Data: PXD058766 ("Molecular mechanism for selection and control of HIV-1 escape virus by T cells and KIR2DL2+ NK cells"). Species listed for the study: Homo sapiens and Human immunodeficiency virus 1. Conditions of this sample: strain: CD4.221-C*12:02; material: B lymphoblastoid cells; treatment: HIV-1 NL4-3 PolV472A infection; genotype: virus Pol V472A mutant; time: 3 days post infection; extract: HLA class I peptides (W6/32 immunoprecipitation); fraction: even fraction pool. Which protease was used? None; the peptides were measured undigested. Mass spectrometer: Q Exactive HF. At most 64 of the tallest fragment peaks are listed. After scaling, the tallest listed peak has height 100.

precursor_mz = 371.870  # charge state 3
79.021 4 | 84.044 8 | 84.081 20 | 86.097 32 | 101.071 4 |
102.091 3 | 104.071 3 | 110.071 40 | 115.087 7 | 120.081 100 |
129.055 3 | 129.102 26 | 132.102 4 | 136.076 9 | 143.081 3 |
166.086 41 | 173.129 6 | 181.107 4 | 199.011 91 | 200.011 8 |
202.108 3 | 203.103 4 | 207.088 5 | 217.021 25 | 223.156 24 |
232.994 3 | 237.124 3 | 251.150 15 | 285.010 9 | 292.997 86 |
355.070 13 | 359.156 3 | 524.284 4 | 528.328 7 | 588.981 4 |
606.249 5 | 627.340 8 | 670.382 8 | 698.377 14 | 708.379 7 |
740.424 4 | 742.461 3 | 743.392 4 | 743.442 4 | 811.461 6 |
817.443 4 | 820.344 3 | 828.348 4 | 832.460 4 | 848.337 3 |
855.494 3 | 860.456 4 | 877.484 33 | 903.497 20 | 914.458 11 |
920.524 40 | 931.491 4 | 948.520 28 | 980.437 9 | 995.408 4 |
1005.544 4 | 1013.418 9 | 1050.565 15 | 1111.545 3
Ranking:
#1 HIKRPMNAF | highly likely
Mods: none; Bond coverage: 3 of 8; Residues the ladder does not order: H1-I2, K3-N7
Fragment matches:
79.021 4 unassigned | 84.044 8 unassigned | 84.081 20 imm(K-NH3) | 86.097 32 imm(L/I) | 101.071 4 unassigned |
102.091 3 unassigned | 104.071 3 unassigned | 110.071 40 imm(H) | 115.087 7 unassigned | 120.081 100 imm(F) |
129.055 3 unassigned | 129.102 26 unassigned | 132.102 4 unassigned | 136.076 9 unassigned | 143.081 3 unassigned |
166.086 41 y1 | 173.129 6 unassigned | 181.107 4 unassigned | 199.011 91 unassigned | 200.011 8 unassigned |
202.108 3 unassigned | 203.103 4 unassigned | 207.088 5 unassigned | 217.021 25 unassigned | 223.156 24 a2 |
232.994 3 unassigned | 237.124 3 y2 | 251.150 15 b2 | 285.010 9 unassigned | 292.997 86 unassigned |
355.070 13 unassigned | 359.156 3 unassigned | 524.284 4 unassigned | 528.328 7 unassigned | 588.981 4 unassigned |
606.249 5 unassigned | 627.340 8 unassigned | 670.382 8 unassigned | 698.377 14 unassigned | 708.379 7 unassigned |
740.424 4 unassigned | 742.461 3 unassigned | 743.392 4 unassigned | 743.442 4 unassigned | 811.461 6 unassigned |
817.443 4 unassigned | 820.344 3 unassigned | 828.348 4 unassigned | 832.460 4 unassigned | 848.337 3 unassigned |
855.494 3 unassigned | 860.456 4 b7-NH3 | 877.484 33 b7 | 903.497 20 unassigned | 914.458 11 unassigned |
920.524 40 a8 | 931.491 4 b8-NH3 | 948.520 28 b8 | 980.437 9 unassigned | 995.408 4 unassigned |
1005.544 4 unassigned | 1013.418 9 unassigned | 1050.565 15 unassigned | 1111.545 3 unassigned